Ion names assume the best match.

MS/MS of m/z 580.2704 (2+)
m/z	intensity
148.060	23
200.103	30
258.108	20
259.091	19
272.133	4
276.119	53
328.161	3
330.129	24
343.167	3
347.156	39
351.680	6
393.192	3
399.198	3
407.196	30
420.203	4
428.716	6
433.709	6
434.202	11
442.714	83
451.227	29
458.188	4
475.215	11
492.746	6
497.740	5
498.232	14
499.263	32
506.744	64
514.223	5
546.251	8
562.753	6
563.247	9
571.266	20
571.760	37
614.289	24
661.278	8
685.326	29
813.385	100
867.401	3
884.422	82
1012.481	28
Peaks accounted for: y1 +E 148.060; y2 +Q 276.119; y3 +A 347.156; y4 +Q 475.215; y5 +A 546.251; y6 +D 661.278; b2 +DR 272.133; b4 +QV 499.263; b5 +D 614.289; b6 +A 685.326; b6^2 343.167; b7 +Q 813.385; b7^2 407.196; b8 +A 884.422; b8^2 442.714; b9 +Q 1012.481; b9^2 506.744; y2-H2O 258.108; y2-NH3 259.091; y3-NH3 330.129; y4-NH3 458.188; b8-NH3 867.401; b8-H2O^2 433.709; b8-NH3^2 434.202; b9-H2O^2 497.740; b9-NH3^2 498.232; prec-H2O^2 571.266; prec-NH3^2 571.760; internal-AQ 200.103; internal-QAQ 328.161; internal-AQAQ 399.198
Possible sequences:
1) DRQVDAQAQE	very strong, 99%
Formula: C45H74N16O20
Calculated mass: 1158.5265 Da
Precursor mass error: -0.2 ppm
Share of listed intensity explained: 92%
Backbone bonds with an ion: 7 of 9
Observed mass: 1158.526 Da
Order taken from the database: D1-R2, Q3-V4

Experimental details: Experimental condition: run type: standard. MS2 fragmentation method: HCD. Material: synthetic peptides.